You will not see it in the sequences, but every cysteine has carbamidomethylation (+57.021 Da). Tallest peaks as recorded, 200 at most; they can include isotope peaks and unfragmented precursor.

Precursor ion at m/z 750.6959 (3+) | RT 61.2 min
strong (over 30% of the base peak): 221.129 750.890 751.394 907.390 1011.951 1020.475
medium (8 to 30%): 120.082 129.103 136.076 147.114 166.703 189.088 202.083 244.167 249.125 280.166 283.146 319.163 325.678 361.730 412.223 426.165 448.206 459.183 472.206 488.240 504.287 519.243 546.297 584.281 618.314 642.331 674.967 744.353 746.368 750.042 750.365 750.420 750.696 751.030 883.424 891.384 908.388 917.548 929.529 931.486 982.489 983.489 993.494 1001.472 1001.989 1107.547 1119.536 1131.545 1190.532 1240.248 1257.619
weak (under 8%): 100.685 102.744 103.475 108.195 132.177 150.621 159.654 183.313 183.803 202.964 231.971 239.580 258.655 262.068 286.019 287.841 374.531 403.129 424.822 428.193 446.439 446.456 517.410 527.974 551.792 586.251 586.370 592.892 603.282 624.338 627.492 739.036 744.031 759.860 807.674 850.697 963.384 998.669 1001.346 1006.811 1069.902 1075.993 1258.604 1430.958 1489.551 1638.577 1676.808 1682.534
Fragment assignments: 147.11 -> y1 +K, 319.16 -> y3 +GD, 448.21 -> y4 +E, 519.24 -> y5 +A, 618.31 -> y6 +V, 907.39 -> y8 +CQ(deam), 1020.48 -> y9 +I, 1119.54 -> y10 +V, 1001.47 -> y19(2+), 249.13 -> b2 +TF, 546.30 -> b5 +PTV, 1131.55 -> b11, 129.10 -> y1-H2O, 642.33 -> b6-H2O, 221.13 -> a2, 750.70 -> parent(3+), 412.22 -> int(PTVN), 472.21 -> int(PSTGE), 120.08 -> imm. F, 751.03 -> parent(3+) 13C, 908.39 -> y8 13C
Putative peptide: TFPTVNPSTGEVICQ(deam)VAEGDK (99%)
Modified residues: deamidation on Q15 | Theoretical neutral mass: 2249.0522 Da | Error: +6.1 ppm | Matched intensity: 29% | Bond coverage: 10 of 20 | Source protein: Aldehyde dehydrogenase, mitochondrial (ALDH2, P05091) | Taxon: Homo sapiens | Observed mass: 2249.066 Da | Order not shown by the fragments: T1-F2, P3-V5, N6-E11, C14-Q15, G19-D20

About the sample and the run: Species of origin: Homo sapiens. Digested with trypsin. Which fragmentation method? HCD.